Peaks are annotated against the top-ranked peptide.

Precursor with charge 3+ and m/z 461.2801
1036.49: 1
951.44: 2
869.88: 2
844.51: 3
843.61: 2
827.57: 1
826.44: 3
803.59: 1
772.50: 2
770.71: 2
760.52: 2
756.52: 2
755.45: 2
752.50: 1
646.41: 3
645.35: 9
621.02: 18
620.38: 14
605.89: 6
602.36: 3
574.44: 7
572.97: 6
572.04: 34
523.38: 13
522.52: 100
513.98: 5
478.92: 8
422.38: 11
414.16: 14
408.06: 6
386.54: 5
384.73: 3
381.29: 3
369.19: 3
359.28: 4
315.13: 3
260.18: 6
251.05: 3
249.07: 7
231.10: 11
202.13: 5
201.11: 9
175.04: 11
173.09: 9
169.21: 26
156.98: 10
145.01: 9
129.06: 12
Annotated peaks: y1 = 175.04, y5 = 602.36, y7 = 772.50, y8 = 843.61, y8^2 = 422.38, y9^2 = 478.92, y10^2 = 522.52, y11^2 = 572.04, y12^2 = 620.38, y12^3 = 414.16, y1-18 = 156.98, y7-17 = 755.45, y8-17 = 826.44, y8-17 M+1 = 827.57
Interpretation: AAPVSLAGLATVRR, confident, 99%
PTMs: none | Calculated mass: 1380.8201 Da | Precursor error: -1.2 ppm | Bond coverage: 8 of 13 | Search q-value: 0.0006 | Source protein: Disabled homolog 2-interacting protein (Dab2ip, Q3UHC7) | Position in protein: 789-802 | Protein's organism: Mus musculus | Precursor neutral mass: 1380.818 Da | Order not fixed by the main ion series: G8-L9, A10-R13

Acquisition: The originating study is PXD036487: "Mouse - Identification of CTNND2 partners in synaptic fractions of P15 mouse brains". The sample was obtained from Mus musculus. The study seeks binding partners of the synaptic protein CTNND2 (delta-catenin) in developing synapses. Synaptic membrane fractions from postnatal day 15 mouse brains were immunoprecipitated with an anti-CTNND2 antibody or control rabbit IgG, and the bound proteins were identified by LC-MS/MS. Conditions of this sample: strain: Swiss; material: brain synaptic membrane fraction; time: postnatal day 15. Protease for the digest: trypsin. Instrument: Orbitrap Fusion (fragmentation by HCD). Fragment m/z values are accurate only to about 0.5.